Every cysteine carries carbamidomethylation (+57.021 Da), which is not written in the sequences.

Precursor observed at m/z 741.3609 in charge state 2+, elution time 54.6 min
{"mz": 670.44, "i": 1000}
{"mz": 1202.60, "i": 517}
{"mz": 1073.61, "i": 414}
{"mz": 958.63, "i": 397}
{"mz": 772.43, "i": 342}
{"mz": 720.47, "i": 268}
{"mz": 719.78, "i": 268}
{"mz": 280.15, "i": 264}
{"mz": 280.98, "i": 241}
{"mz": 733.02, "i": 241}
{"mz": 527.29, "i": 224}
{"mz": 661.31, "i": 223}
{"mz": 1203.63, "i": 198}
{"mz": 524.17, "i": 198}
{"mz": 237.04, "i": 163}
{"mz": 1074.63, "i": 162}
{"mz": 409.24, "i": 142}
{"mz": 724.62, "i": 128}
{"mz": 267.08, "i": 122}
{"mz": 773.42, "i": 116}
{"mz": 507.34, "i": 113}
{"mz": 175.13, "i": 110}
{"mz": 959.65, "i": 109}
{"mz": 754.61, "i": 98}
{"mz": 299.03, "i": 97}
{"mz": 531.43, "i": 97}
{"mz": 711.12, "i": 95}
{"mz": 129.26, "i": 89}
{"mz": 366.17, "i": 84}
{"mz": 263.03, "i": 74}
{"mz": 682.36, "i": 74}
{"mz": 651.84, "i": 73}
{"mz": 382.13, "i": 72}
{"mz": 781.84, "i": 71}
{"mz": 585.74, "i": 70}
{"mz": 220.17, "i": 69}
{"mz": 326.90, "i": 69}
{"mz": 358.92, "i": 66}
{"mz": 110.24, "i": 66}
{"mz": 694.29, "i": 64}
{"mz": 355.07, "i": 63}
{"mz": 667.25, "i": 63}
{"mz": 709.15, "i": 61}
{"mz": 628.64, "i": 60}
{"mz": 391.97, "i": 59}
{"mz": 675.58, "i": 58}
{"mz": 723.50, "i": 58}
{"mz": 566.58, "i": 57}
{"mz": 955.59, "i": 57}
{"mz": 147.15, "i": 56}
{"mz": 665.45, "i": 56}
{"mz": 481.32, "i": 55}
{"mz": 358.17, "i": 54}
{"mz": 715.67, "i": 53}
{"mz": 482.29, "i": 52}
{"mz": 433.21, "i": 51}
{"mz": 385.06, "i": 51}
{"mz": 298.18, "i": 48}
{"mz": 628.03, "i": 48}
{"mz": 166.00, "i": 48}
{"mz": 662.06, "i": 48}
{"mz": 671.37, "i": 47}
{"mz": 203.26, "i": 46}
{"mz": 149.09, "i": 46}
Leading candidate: [Carbamyl]-VHEDWGSTPAAIR, good
Elemental formula: C64H96N20O21
Monoisotopic mass: 1480.7059 Da
Explained intensity: 53%
Bonds covered: 8 of 12
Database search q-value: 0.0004
Precursor neutral mass: 1480.707 Da
Residues the ladder does not order: S7-T8, P9-I12
Fragment ions:
| m/z | ion |
|---|---|
| 175.13 | y1 |
| 280.15 | b2 |
| 358.17 | y7(2+) |
| 409.24 | b3 |
| 524.17 | b4 |
| 527.29 | y5 |
| 661.31 | y12-18(2+) |
| 670.44 | y12(2+) |
| 682.36 | a5 |
| 772.43 | y8 |
| 773.42 | y8 M+1 |
| 958.63 | y9 |
| 959.65 | y9 M+1 |
| 1073.61 | y10 |
| 1074.63 | y10 M+1 |
| 1202.60 | y11 |
| 1203.63 | y11 M+1 |

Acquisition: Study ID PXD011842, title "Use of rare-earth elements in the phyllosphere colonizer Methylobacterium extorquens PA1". The biological material was derived from Methylorubrum extorquens PA1. Proteolysis was carried out with trypsin. Peptides were fragmented with HCD and the spectra were recorded on Orbitrap Fusion. Expect fragment mass errors of up to 0.5 m/z.